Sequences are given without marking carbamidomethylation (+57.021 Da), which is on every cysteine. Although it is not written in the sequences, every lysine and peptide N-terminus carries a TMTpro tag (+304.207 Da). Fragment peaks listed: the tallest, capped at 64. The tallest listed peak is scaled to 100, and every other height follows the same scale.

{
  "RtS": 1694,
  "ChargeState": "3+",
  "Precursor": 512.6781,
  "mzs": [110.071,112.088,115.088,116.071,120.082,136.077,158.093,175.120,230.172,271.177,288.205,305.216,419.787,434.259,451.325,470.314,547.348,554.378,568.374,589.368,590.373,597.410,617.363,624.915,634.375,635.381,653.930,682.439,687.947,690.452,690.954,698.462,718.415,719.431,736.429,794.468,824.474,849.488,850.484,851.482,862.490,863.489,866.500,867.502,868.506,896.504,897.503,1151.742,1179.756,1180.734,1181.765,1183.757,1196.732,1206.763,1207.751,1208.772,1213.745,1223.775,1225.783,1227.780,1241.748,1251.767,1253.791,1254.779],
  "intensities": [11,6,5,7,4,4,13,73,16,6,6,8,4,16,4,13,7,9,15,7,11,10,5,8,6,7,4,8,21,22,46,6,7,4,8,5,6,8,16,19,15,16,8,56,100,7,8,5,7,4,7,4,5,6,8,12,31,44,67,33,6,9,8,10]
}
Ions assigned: 175.12 = y1 +R; 288.21 = y2 +I; 597.41 = y5 +PVL; 698.46 = y6 +T; 419.79 = b2^2 +TK; 470.31 = b3^2 +T; 568.37 = b5^2 +PV; 624.92 = b6^2 +L; 158.09 = y1-17; 271.18 = y2-17; 112.09 = immonium R-17; 305.22 = whole tag
Proposed sequence: TKTPVLIR
Match confidence: 0.99
Elemental formula: C58[13C]14H128N14[15N]4O17 | Theoretical neutral mass: 1535.0056 Da | Precursor error: +4.5 ppm | Share of listed intensity explained: 18% | Bond coverage: 5 of 7 | Species: Mus musculus | Precursor neutral mass: 1535.012 Da | Order taken from the database: T1-K2, P4-V5

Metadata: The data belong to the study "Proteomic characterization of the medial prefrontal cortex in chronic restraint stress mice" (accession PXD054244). The sample comes from Mus musculus. Conditions of this sample: material: medial prefrontal cortex. Peptides were generated by digestion with trypsin. What were the spectra measured on? Orbitrap Fusion Lumos.